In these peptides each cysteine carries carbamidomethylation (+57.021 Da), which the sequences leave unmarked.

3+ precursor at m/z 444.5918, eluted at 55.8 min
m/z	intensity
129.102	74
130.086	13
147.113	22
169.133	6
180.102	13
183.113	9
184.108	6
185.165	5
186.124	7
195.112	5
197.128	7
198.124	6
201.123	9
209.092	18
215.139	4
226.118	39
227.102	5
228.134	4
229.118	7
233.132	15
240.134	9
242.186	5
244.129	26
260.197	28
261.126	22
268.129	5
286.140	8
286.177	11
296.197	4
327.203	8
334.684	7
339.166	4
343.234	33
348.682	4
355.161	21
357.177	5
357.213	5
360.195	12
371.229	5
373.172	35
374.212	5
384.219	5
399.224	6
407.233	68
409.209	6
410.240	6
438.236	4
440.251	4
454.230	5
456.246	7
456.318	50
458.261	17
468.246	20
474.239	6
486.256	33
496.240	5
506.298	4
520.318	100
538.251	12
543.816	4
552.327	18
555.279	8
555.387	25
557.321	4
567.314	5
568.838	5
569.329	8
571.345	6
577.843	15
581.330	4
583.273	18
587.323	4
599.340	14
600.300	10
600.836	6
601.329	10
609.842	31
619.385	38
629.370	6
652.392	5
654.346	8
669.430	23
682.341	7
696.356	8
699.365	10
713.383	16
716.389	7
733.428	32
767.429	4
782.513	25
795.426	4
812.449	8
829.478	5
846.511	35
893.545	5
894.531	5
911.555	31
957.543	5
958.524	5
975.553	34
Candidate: IDKELNVIM(ox)IK [confident, 99%]
Elemental formula: C59H106N14O18S
Precursor error: +0.4 ppm
Share of listed intensity explained: 75%
Cleavages seen: 10 of 10
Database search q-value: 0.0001
Precursor neutral mass: 1330.754 Da
Fragment assignments: 520.318 y4; 129.102 y1-H2O; 407.233 y3; 456.318 y4-CH4SO; 619.385 y5; 373.172 internal DKE; 846.511 y7; 975.553 y8; 486.256 b4; 343.234 y3-CH4SO; 733.428 y6; 911.555 y8-CH4SO; 609.842 y10++; 260.197 y2; 244.129 internal DK; 782.513 y7-CH4SO; 555.387 y5-CH4SO; 669.430 y6-CH4SO; 261.126 internal IM(ox); 147.113 y1; 355.161 internal DKE-H2O; 468.246 b4-H2O; 552.327 y9++; 458.261 a4; 713.383 b6; 577.843 y10-CH4SO++; 233.132 internal IM(ox)-CO; 599.340 b5; 130.086 y1-NH3; 360.195 internal VIM(ox); 601.329 y10-NH3++; 201.123 a2; 812.449 b7; 327.203 internal LNV; 696.356 b6-NH3; 229.118 b2; 456.246 internal ELNV; 571.345 a5; 474.239 internal NVIM(ox); 600.836 y10-H2O++; 958.524 y8-NH3; 357.177 internal ELN; 957.543 y8-H2O; 374.212 internal IM(ox)I; 242.186 y2-H2O; 371.229 internal KEL; 357.213 b3; 829.478 y7-NH3; 228.134 internal LN; 348.682 b6-NH3++; 795.426 b7-NH3; 581.330 b5-H2O; 339.166 internal ELN-H2O; 543.816 y9-NH3++

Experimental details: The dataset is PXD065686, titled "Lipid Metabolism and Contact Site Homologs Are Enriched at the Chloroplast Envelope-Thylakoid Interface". This sample is of Lathyrus oleraceus origin. Sample details: material: chloroplast membrane fraction; extract: sucrose gradient membrane fraction, in-gel tryptic digest. The peptides come from proteins digested with trypsin. Instrument for these spectra: Orbitrap Eclipse.